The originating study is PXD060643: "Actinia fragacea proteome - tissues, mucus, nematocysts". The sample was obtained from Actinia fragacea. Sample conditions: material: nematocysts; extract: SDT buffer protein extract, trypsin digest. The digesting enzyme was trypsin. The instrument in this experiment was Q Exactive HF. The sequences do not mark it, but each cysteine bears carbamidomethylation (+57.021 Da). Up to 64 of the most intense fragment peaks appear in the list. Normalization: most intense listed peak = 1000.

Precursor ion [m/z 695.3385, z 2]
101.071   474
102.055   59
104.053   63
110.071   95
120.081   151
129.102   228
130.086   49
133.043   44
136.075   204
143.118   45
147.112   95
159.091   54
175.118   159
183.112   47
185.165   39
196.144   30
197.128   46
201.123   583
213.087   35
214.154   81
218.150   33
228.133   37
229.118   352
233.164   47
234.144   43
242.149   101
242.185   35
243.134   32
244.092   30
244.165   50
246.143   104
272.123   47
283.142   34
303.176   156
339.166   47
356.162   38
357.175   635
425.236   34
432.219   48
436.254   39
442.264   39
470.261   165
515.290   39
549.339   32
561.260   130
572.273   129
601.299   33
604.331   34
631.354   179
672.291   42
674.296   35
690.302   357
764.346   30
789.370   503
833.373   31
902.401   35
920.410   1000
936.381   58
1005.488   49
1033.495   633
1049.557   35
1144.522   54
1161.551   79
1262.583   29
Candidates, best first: none found
Precursor neutral mass: 1388.662 Da